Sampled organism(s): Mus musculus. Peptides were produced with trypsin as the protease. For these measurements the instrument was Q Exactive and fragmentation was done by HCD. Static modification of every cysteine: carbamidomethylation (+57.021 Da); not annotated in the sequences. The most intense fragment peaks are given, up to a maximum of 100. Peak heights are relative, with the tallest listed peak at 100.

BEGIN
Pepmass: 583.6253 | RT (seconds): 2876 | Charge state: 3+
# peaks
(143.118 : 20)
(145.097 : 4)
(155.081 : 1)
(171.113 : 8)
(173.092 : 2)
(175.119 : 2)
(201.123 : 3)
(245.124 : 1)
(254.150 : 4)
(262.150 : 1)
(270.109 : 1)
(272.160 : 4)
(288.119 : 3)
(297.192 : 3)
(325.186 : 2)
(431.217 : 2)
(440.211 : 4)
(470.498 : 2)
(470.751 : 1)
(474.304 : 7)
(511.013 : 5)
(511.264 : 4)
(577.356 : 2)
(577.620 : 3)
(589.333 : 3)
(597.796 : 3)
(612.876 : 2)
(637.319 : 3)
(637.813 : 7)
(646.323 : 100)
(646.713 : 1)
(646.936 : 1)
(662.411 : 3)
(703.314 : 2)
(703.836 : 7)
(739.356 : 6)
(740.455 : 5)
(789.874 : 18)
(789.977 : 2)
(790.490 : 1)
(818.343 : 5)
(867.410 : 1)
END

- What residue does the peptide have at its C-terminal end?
  Arginine (R).

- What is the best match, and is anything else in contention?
  - GLTADPGNRYDDIVSR: 99%

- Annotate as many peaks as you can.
  175.12 y1; 262.15 y2; 474.30 y4; 589.33 y5; 597.80 y10^2; 646.32 y11^2; 703.84 y12^2; 739.36 y13^2; 789.87 y14^2; 171.11 b2; 272.16 b3; 245.12 y2-NH3; 637.32 y11-H2O^2; 637.81 y11-NH3^2; 254.15 b3-H2O; 325.19 b4-H2O; 440.21 b5-H2O; 143.12 a2; 577.62 parent-H2O^3; 145.10 int TA-CO; 155.08 int PG; 173.09 int TA; 270.11 int DPG; 288.12 int TAD; 703.31 int PGNRYD

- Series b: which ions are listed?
  b2 and b3.